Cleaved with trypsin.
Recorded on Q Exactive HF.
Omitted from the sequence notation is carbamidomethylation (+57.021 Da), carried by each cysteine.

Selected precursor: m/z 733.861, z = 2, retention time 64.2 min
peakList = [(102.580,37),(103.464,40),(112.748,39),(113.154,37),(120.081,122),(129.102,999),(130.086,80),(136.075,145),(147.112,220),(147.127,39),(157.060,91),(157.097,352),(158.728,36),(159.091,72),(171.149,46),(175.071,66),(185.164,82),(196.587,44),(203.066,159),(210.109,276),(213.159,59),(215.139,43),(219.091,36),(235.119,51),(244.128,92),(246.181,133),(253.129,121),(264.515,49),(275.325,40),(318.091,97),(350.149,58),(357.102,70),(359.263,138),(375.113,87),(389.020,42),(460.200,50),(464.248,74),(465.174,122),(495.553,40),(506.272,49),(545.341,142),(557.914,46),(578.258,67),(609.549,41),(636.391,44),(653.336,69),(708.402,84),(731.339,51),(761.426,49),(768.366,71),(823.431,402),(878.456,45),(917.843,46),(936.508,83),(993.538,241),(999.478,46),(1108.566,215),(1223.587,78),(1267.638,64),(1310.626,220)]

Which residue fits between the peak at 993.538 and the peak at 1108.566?
Subtraction gives 115.028, which matches the residue mass of aspartate (D) (115.027).

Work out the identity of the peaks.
{"147.11": "y1", "246.18": "y2", "359.26": "y3", "545.34": "y4", "708.40": "y5", "823.43": "y6", "936.51": "y7", "993.54": "y8", "1108.57": "y9", "1223.59": "y10", "1310.63": "y11", "157.10": "b2", "244.13": "b3", "130.09": "y1-17", "129.10": "a2", "175.07": "internal SD-28", "185.16": "internal LV-28", "203.07": "internal SD", "213.16": "internal LV", "318.09": "internal SDD", "350.15": "internal YW", "375.11": "internal SDDG", "465.17": "internal DYW", "578.26": "internal IDYW", "136.08": "imm Y", "159.09": "imm W"}

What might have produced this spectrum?
GVSDDGIDYWLVK - 0.99

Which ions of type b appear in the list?
b2 and b3.

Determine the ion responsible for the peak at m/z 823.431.
m/z: 823.431 | Ion: y6 | Description: the last 6 residues (DYWLVK), charge 1+